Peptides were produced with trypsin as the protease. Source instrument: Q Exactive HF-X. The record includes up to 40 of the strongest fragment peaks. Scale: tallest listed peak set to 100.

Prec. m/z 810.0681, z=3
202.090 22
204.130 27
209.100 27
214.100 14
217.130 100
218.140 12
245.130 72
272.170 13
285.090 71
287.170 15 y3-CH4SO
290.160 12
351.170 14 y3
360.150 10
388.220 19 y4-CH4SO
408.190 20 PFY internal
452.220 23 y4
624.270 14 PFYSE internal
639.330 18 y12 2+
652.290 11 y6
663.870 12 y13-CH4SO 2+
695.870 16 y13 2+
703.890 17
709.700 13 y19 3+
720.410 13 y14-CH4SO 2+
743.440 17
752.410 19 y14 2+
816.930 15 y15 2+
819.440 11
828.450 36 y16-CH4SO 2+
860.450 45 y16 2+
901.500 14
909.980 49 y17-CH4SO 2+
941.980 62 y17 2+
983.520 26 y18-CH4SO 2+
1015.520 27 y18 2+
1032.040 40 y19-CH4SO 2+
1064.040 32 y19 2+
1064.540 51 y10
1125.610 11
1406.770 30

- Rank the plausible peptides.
  WDPFYSEILGRPTTLAETM[+15.9949]GK
How sure: confident